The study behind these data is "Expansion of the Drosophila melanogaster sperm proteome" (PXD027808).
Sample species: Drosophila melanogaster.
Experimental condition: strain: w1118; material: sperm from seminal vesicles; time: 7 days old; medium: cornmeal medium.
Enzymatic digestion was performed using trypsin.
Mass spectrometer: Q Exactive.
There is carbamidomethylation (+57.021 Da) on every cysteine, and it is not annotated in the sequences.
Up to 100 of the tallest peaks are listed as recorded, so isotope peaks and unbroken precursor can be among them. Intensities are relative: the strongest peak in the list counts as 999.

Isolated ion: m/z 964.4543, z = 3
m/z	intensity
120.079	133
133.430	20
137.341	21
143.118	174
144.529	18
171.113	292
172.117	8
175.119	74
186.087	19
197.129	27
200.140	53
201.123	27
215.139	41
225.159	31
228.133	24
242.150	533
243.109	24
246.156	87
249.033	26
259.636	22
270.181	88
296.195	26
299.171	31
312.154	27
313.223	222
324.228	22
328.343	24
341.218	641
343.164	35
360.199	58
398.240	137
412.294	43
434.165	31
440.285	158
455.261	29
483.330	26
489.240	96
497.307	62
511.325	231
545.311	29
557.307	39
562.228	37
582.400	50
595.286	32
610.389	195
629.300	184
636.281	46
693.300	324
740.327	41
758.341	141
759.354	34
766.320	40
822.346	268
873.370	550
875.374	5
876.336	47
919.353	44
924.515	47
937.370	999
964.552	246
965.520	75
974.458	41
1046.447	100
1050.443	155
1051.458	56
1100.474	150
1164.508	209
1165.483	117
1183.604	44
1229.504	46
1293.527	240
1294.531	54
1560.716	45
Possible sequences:
1. AVAVVGLGQEGAGFNDLENIDEGM[Oxidation]ENAR, probability 99%
Molecular formula: C120H191N35O46S
Explained intensity: 76%
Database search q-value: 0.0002
Source protein: Cytosol aminopeptidase (S-Lap5, Q8T4F1)
Precursor neutral mass: 2890.341 Da
Labelled peaks:
y1	175.119
y2	246.156
y3	360.199
y4	489.240
y5	636.281
y6	693.300
y7	822.346
y8	937.370
y9	1050.443
y10	1164.508
y11	1293.527
b2	171.113
b3	242.150
b4	341.218
b5	440.285
b6	497.307
b7	610.389
b10	924.515
y6-64	629.300
y7-64	758.341
y8-64	873.370
y8-18	919.353
a2	143.118
a4	313.223
a5	412.294
a7	582.400
internal GQ	186.087
internal NI-28	200.140
internal NI	228.133
internal VAV	270.181
internal LGQ	299.171
internal NDL	343.164
internal GFND	434.165
imm F	120.079
b2 13C	172.117
y11 13C	1294.531